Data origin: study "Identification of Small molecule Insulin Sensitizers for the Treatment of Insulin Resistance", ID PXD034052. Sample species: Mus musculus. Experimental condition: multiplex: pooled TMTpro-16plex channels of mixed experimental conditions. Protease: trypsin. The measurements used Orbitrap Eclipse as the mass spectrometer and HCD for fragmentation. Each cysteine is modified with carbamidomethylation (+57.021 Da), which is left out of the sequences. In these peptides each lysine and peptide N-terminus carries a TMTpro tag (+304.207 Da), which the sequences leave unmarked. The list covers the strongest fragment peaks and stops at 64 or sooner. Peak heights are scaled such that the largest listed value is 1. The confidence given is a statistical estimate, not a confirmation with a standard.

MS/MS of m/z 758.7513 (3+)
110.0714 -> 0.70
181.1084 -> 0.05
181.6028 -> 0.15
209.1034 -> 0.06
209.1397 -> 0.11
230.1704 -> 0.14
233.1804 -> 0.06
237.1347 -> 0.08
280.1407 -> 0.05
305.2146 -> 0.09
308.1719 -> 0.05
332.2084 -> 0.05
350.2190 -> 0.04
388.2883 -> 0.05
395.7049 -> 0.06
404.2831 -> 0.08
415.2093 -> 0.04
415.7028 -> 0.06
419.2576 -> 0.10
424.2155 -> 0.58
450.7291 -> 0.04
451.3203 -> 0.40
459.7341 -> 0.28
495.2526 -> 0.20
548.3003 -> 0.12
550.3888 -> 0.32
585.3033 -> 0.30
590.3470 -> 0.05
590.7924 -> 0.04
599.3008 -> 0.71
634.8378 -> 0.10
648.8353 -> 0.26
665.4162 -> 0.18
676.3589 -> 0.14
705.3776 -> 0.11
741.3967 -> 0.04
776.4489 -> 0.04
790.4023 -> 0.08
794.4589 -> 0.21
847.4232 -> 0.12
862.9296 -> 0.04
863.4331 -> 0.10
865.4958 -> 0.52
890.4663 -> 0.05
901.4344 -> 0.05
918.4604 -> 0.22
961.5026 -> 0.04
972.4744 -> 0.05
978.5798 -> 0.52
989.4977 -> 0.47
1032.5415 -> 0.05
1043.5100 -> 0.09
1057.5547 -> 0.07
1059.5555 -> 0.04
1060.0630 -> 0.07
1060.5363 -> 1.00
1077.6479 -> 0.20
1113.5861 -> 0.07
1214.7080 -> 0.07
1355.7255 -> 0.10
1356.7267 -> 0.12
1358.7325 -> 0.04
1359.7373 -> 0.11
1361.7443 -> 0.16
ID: NEQNGAAAHVIAEDVK - 99%
Formula: C85[13C]14H162N24[15N]4O32 | Backbone bonds with an ion: 15 of 15 | Source protein: DNA-directed RNA polymerase II subunit RPB1 (Polr2a, P08775) | Measured neutral mass: 2273.232 Da | Stretches of unproven order: none
What each peak is: 110.0714 [imm H], 181.1084 [int(AH-CO)], 209.1034 [int(AH)], 209.1397 [int(HV-CO)], 237.1347 [int(HV)], 280.1407 [int(AAH)], 305.2146 [cleaved tag], 308.1719 [int(AHV)], 350.2190 [int(HVI)], 419.2576 [b(1)], 451.3203 [y(1)], 548.3003 [b(2)], 550.3888 [y(2)], 590.7924 [b(9)-NH3^2+], 599.3008 [b(9)^2+], 648.8353 [b(10)^2+], 665.4162 [y(3)], 676.3589 [b(3)], 705.3776 [b(11)^2+], 776.4489 [y(4)-H2O], 790.4023 [b(4)], 794.4589 [y(4)], 847.4232 [b(5)], 862.9296 [b(14)^2+], 865.4958 [y(5)], 890.4663 [a(6)], 901.4344 [b(6)-NH3], 918.4604 [b(6)], 961.5026 [a(7)], 972.4744 [b(7)-NH3], 978.5798 [y(6)], 989.4977 [b(7)], 1032.5415 [a(8)], 1043.5100 [b(8)-NH3], 1060.5363 [b(8)], 1077.6479 [y(7)], 1214.7080 [y(8)]